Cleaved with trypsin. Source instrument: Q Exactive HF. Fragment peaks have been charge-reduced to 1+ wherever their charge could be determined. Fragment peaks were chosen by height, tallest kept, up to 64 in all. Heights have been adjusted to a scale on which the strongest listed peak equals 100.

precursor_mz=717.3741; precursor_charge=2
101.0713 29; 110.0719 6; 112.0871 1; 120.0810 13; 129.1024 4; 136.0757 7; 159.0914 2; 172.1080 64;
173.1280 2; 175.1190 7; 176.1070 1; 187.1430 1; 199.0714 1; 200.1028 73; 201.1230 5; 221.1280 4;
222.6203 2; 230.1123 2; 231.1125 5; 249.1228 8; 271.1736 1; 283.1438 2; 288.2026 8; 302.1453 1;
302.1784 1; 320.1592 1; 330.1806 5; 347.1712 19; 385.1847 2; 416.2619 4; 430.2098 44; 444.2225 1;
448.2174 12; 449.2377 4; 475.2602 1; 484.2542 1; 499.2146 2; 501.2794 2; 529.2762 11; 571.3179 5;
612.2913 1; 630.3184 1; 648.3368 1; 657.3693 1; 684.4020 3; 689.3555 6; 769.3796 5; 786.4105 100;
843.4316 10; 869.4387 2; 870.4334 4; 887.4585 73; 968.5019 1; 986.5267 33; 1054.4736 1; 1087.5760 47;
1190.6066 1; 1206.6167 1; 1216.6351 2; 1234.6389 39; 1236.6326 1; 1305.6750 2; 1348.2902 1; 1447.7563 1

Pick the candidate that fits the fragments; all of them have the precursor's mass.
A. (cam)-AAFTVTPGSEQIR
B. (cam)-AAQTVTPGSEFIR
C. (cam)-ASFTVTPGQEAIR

Chosen: A ((cam)-AAFTVTPGSEQIR). How many b and y ions does each candidate match? 14 for A, 6 for B and 3 for C.

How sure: very likely, 85%
Identified fragments:
786.4105	y7+
200.1028	b2+
887.4585	y8+
172.1080	a2+
1087.5760	y10+
430.2098	b4-H2O+
1234.6389	y11+
986.5267	y9+
101.0713	a1+
347.1712	b3+
120.0810	Imm-F
448.2174	b4+
529.2762	b5-H2O+
288.2026	y2+
249.1228	int. FT
175.1190	y1+
689.3555	y6+
231.1125	int. FT-H2O
769.3796	y7-NH3+
201.1230	int. TV
416.2619	y3+
449.2377	int. FTVT
221.1280	int. FT-CO
870.4334	y8-NH3+
173.1280	int. TV-CO
1216.6351	y11-H2O+
1305.6750	y12+
499.2146	int. PGSEQ
648.3368	b6+
630.3184	b6-H2O+
320.1592	int. AFT
271.1736	y2-NH3+
112.0871	Imm-R-NH3